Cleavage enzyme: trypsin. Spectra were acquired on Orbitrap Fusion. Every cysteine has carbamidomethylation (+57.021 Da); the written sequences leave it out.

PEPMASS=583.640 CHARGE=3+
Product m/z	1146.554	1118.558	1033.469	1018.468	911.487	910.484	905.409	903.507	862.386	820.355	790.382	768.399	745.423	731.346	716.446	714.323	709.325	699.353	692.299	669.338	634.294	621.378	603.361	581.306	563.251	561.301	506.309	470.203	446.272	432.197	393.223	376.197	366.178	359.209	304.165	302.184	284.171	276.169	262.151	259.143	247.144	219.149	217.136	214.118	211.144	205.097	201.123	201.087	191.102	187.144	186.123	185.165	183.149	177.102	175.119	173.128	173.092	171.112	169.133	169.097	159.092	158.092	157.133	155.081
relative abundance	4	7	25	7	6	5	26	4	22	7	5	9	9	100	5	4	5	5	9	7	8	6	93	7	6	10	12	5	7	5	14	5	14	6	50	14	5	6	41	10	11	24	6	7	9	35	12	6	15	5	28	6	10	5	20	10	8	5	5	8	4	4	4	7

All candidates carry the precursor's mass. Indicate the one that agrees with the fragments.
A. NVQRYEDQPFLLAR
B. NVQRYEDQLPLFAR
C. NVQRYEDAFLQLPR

(B)

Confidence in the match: 99%
Explained peaks:
158.09 → y1-NH3
175.12 → y1
186.12 → a2
214.12 → b2
302.18 → y5++
376.20 → y3-NH3
393.22 → y3
506.31 → y4
603.36 → y5
716.45 → y6
768.40 → y12++
790.38 → b6
905.41 → b7
1033.47 → b8
1118.56 → a9
1146.55 → b9